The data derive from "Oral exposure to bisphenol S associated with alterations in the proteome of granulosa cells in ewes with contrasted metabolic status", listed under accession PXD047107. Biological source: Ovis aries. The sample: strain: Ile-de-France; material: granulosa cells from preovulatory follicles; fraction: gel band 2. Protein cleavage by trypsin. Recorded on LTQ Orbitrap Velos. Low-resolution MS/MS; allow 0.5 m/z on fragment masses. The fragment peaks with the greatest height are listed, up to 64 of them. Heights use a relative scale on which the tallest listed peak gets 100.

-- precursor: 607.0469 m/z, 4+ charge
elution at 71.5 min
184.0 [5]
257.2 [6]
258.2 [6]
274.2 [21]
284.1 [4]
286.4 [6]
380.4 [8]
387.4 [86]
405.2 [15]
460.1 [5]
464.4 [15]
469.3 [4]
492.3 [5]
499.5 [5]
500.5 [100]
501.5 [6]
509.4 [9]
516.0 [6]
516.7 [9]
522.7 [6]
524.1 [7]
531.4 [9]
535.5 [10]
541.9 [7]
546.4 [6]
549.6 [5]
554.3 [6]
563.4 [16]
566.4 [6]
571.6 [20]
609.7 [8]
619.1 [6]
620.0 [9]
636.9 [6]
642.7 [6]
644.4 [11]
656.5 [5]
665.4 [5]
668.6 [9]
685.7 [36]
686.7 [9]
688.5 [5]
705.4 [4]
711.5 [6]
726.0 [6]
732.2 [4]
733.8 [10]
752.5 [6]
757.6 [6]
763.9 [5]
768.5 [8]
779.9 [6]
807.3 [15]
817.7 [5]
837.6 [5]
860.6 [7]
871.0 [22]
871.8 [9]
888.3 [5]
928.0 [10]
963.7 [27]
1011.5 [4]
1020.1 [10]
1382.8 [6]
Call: N[+0.9840]C[+57.0215]ELFEKHGEYGFQNALIVR (prob. 95%)
Elemental formula: C108H161N29O33S | Monoisotopic mass: 2424.1532 Da | Error: +2.2 ppm | Share of listed intensity explained: 56% | Backbone bonds with an ion: 9 of 19
Assignments: b2-H2O 258.2 | y2 274.2 | y5^2 286.4 | y3 387.4 | b3 405.2 | y4 500.5 | y4 13C 501.5 | y9^2 509.4 | y5 571.6 | b5 665.4 | y6-NH3 or y17-H2O^3 668.6 | y6 685.7 | y6 13C 686.7 | y13^2 752.5 | b14^2 871.0 | b15^2 928.0 | b16^2 963.7 | b17^2 1020.1